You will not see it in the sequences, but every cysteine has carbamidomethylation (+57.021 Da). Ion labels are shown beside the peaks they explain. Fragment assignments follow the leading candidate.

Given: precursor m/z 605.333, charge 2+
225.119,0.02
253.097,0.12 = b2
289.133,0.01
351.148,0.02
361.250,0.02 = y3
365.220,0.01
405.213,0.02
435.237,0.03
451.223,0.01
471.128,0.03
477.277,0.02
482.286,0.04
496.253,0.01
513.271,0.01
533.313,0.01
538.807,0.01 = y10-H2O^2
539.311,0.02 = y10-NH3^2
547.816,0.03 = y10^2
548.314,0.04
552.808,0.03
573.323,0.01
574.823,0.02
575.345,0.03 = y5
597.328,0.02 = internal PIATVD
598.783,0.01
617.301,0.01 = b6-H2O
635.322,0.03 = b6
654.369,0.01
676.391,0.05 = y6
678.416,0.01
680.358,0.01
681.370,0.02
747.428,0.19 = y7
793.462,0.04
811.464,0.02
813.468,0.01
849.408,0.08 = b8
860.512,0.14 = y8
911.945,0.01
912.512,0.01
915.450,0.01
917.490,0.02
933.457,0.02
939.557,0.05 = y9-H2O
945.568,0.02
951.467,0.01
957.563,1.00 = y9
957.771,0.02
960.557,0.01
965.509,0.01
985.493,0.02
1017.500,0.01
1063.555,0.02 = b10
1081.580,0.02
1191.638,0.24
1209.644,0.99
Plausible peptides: {"DHPIATVDTLK": "99%"}
Modifications: none | Molecular formula: C53H88N14O18 | Intensity explained: 49% | Bond coverage: 8 of 10 | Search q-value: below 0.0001

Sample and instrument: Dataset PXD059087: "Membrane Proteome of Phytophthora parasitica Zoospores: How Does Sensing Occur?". Biological source: Phytophthora nicotianae. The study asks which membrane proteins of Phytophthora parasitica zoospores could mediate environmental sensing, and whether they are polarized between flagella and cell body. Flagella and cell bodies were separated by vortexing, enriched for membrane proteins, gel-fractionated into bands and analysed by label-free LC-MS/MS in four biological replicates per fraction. Sample details: material: zoospore flagella membrane fraction; time: zoospore stage; medium: V8 liquid medium, then 2% water agar for 7 days, zoospores released in water; extract: membrane-enriched (Mem-PER), SDS-PAGE gel band in-gel tryptic digest. Protein digestion was performed with trypsin. Spectra from timsTOF Pro.